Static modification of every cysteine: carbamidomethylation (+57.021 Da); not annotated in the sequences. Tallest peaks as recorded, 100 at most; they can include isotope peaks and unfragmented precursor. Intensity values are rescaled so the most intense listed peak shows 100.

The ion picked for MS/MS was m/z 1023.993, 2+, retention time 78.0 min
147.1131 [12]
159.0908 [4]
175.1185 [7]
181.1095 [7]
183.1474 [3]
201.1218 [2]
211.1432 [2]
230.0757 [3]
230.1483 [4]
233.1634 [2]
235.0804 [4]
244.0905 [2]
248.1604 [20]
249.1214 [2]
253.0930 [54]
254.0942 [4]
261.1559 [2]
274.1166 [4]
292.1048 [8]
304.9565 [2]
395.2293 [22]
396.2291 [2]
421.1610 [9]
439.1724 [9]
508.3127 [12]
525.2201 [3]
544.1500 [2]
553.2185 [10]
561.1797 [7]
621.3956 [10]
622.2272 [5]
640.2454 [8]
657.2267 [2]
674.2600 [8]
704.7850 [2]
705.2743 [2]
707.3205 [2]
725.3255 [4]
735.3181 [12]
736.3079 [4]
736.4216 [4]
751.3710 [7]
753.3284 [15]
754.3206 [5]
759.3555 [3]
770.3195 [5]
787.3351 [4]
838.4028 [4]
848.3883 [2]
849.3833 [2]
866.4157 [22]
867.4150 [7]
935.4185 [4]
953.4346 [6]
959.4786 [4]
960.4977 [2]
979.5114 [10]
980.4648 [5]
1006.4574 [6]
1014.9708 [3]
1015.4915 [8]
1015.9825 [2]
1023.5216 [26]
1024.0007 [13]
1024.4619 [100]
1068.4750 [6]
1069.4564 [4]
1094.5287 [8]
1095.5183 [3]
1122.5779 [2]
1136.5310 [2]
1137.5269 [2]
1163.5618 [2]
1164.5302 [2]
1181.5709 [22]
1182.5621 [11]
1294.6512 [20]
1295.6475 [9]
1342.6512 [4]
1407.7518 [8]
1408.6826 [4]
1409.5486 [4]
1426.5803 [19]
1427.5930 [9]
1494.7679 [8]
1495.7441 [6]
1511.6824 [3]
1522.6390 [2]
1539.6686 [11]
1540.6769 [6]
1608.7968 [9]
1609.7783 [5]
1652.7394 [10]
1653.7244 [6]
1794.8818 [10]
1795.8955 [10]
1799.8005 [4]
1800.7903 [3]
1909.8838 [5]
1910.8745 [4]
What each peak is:
147.11	y1 +K
248.16	y2 +T
395.23	y3 +F
508.31	y4 +L
621.40	y5 +L
736.42	y6 +D
979.51	y8 +NE
1094.53	y9 +D
1181.57	y10 +S
1294.65	y11 +L
1407.75	y12 +L
1494.77	y13 +S
1608.80	y14 +N
1794.88	y15 +W
1909.88	y16 +D
253.09	b2 +HD
439.17	b3 +W
553.22	b4 +N
640.25	b5 +S
753.33	b6 +L
866.42	b7 +L
953.43	b8 +S
1068.48	b9 +D
1426.58	b12 +NED
1539.67	b13 +L
1652.74	b14 +L
1799.80	b15 +F
230.15	y2-18
1163.56	y10-18
1164.53	y10-17
235.08	b2-18
421.16	b3-18
622.23	b5-18
735.32	b6-18
736.31	b6-17
848.39	b7-18
849.38	b7-17
935.42	b8-18
1409.55	b12-17
704.79	b12-18^2
705.27	b12-17^2
1522.64	b13-17
525.22	a4
1511.68	a13
1014.97	precursor-18^2
1015.49	precursor-17^2
201.12	int. SL
230.08	int. DN
244.09	int. NE
249.12	int. FT
159.09	Imm-W
254.09	b2+i
396.23	y3+i
867.42	b7+i
1295.65	y11+i
1427.59	b12+i
1540.68	b13+i
1795.90	y15+i
1800.79	b15+i
1910.87	y16+i
Putative peptide: HDWNSLLSDNEDLLFTK [secure]
Modifications: none | Calculated monoisotopic mass: 2045.9694 Da | Intensity explained: 63% | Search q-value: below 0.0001 | Protein match: Uncharacterized protein (DPMN_041224, A0A9D4CWU0) | Location: 88-104 | Protein's organism: Dreissena polymorpha | Measured neutral mass: 2045.971 Da | Order not shown by the fragments: N10-E11

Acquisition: The sample was obtained from Dreissena polymorpha. Proteolysis: trypsin. The experiment used Q Exactive as its mass spectrometer.